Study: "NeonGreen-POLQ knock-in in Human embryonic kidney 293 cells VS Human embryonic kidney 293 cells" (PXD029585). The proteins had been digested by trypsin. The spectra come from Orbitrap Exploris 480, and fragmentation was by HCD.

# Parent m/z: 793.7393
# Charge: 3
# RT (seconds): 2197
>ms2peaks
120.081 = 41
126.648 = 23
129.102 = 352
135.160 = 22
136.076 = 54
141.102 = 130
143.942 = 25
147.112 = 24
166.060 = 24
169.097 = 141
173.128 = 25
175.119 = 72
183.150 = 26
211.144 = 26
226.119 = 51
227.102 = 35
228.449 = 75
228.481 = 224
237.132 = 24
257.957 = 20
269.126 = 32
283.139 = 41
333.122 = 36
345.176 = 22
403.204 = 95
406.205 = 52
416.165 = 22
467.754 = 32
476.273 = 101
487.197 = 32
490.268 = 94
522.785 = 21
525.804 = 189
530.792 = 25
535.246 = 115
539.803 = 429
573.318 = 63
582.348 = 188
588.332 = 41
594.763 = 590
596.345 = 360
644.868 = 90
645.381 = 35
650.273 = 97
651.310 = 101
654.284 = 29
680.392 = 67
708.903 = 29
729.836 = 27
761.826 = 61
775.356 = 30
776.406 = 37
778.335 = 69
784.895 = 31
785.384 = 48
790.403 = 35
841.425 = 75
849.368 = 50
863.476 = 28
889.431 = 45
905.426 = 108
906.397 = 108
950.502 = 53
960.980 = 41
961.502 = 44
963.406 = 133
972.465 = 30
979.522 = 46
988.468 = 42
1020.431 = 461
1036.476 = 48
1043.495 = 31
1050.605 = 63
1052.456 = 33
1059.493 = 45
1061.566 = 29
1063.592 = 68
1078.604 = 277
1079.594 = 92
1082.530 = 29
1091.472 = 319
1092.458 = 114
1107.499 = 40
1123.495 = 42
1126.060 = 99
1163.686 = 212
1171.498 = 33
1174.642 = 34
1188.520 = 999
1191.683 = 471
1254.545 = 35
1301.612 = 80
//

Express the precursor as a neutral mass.
Neutral mass = 3 × (m/z − 1.00728) = 2378.196 Da.

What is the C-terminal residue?
Arginine, written R.

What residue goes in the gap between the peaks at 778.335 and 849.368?
Gap 71.033: alanine (A), residue mass 71.037.

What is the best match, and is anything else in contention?
KSENPRGPLVLPAGGGAQDESGSR
Match probability: 0.99
Could also be: none close

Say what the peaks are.
175.119	y1
406.205	y4
535.246	y5
650.273	y6
778.335	y7
849.368	y8
906.397	y9
963.406	y10
1020.431	y11
1091.472	y12
1188.520	y13
594.763	y13²⁺
1301.612	y14
651.310	y14²⁺
960.980	y20²⁺
1082.530	y22²⁺
1126.060	y23²⁺
345.176	b3
979.522	b9
490.268	b9²⁺
1078.604	b10
539.803	b10²⁺
1191.683	b11
596.345	b11²⁺
644.868	b12²⁺
680.392	b13²⁺
708.903	b14²⁺
1171.498	y13-NH3
1061.566	b10-NH3
530.792	b10-H2O²⁺
1174.642	b11-NH3
1050.605	a10
1163.686	a11
141.102	int. PA-CO
169.097	int. PA
183.150	int. PL-CO
211.144	int. PL
226.119	int. PAG
283.139	int. PAGG

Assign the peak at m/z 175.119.
For m/z 175.119, the assignment is y1: the last residue (R), charge 1+.